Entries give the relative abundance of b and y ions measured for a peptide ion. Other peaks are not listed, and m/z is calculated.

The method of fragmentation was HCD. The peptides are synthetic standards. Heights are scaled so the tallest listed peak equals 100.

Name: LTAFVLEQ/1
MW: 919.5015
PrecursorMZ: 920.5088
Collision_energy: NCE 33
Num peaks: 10
147.076 59 y1
215.139 36 b2
276.119 28 y2
286.176 41 b3
389.203 26 y3
433.245 100 b4
488.271 17 y4
532.313 79 b5
635.340 5 y5
645.397 12 b6

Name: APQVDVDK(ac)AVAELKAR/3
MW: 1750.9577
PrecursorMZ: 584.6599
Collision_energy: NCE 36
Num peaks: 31
169.097 10 b2
175.119 13 y1
244.171 2 y4^2
246.156 10 y2
297.156 6 b3
344.211 11 y6^2
374.251 14 y3
393.745 8 y7^2
396.224 5 b4
429.264 3 y8^2
448.230 7 b8^2
487.335 28 y4
511.251 6 b5
514.317 8 y9^2
571.830 10 y10^2
610.320 7 b6
616.378 35 y5
621.364 5 y11^2
678.878 9 y12^2
687.415 100 y6
725.346 7 b7
728.412 10 y13^2
786.483 57 y7
792.441 3 y14^2
857.520 45 y8
895.452 12 b8
966.489 6 b9
1027.626 10 y9
1142.653 16 y10
1241.721 4 y11
1356.748 7 y12

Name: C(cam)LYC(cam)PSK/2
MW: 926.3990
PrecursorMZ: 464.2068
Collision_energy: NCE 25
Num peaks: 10
147.113 5 y1
234.145 3 y2
274.122 28 b2
327.649 4 y5^2
331.198 40 y3
437.185 9 b3
491.228 22 y4
597.216 4 b4
654.292 100 y5
767.376 12 y6

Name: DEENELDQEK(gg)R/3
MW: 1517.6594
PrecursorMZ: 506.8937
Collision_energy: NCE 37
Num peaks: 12
175.119 35 y1
245.077 50 b2
374.119 9 b3
395.196 3 y5^2
417.257 48 y2
488.162 8 b4
546.299 50 y3
617.205 17 b5
674.358 62 y4
789.385 100 y5
902.469 40 y6
1031.512 13 y7